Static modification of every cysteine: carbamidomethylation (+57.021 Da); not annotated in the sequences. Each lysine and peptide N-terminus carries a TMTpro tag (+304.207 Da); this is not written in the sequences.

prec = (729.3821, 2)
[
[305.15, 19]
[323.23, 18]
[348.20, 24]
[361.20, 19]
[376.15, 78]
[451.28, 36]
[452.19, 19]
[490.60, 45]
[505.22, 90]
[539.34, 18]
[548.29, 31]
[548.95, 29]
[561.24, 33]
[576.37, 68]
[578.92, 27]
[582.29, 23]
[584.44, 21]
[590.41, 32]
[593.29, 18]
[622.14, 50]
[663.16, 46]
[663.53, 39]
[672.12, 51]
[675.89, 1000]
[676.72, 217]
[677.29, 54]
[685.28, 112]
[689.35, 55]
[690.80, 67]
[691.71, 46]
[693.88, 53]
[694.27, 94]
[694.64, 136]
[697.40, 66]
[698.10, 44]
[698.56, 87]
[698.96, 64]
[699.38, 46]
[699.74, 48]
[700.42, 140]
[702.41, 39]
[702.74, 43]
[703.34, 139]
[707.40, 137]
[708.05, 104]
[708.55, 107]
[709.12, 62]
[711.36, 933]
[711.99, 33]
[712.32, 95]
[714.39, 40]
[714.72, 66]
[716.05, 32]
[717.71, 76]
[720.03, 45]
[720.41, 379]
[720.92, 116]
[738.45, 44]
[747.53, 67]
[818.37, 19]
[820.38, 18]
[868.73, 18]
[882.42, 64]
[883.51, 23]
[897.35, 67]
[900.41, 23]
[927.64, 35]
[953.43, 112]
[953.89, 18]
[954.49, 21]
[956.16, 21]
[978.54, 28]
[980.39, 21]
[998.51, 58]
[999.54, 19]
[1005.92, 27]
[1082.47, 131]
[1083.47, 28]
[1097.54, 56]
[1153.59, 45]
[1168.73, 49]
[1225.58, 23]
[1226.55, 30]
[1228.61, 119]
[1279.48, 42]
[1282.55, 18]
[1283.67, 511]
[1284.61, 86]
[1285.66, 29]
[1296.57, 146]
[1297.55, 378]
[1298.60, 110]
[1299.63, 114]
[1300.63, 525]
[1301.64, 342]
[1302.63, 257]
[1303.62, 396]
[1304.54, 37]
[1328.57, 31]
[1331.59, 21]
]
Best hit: AEASSFTVADR, confident
Chemical formula: C56[13C]7H101N15[15N]2O22 | Calculated mass: 1456.7483 Da | Mass error: +0.9 ppm | Share of listed intensity explained: 21% | Backbone bonds with an ion: 10 of 10 | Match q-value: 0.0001
Fragment annotation: 361.20 y3; 561.24 y5; 708.05 y6; 882.42 y8; 953.43 y9; 1082.47 y10; 376.15 b1; 505.22 b2; 576.37 b3; 663.53 b4; 897.35 b6; 998.51 b7; 1097.54 b8; 1168.73 b9; 1283.67 b10; 980.39 b7-H2O; 348.20 a1; 548.29 a3; 720.41 parent-H2O++; 883.51 y8 M+1; 999.54 b7 M+1; 1083.47 y10 M+1; 1284.61 b10 M+1

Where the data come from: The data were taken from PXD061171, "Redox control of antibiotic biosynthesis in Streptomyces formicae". The sample was sourced from Streptomyces formicae. Recorded for this sample: material: whole-cell biomass; medium: SFM agar; time: 5 days growth. Cleaved with trypsin. Setup: Orbitrap Eclipse, CID. Fragment masses are of low resolution, good to about 0.5 m/z.